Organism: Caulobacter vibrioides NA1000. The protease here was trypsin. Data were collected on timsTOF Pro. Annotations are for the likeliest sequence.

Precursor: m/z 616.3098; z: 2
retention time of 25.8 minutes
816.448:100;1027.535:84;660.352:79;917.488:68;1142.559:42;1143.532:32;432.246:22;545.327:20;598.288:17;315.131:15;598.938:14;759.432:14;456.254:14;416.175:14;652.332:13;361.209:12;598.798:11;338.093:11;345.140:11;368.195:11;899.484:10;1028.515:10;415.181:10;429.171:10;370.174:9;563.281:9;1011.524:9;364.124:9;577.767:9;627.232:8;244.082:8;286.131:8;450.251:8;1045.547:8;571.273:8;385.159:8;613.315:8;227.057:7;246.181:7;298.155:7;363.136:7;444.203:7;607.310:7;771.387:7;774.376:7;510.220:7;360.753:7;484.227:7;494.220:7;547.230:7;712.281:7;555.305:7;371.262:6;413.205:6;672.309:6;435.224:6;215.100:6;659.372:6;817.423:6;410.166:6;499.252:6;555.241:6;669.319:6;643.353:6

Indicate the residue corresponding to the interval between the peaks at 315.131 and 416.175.
The gap equals 101.044 and corresponds to threonine (T), which has a residue mass of 101.048.

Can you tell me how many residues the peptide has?
12 amino acid residues.

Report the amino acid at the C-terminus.
K = lysine.

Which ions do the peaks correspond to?
y2 +VK = 246.181, y3 +N[Deamidated] = 361.209, y4 +A = 432.246, y5 +L = 545.327, y6 +D = 660.352, y7 +V = 759.432, y8 +G = 816.448, y9 +T = 917.488, y10 +Q = 1045.547, b3 +ADQ = 315.131, b4 +T = 416.175, y9-H2O = 899.484, y9-H2O++ = 450.251, y10-H2O = 1027.535, y10-NH3 = 1028.515, y11-H2O = 1142.559, y11-NH3 = 1143.532, b6-NH3 = 555.241, precursor-H2O++ = 607.310, int. DQT = 345.140, int. DLAN[Deamidated] = 415.181

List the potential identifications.
- ADQTGVDLAN[Deamidated]VK [very strong]

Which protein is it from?
Electron transfer flavoprotein subunit beta (CCNA_00764, A0A0H3C4K0), residues 21 to 32.

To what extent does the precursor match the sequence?
Calc. m/z 616.3119, error -3.4 ppm.

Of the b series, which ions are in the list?
b3 and b4.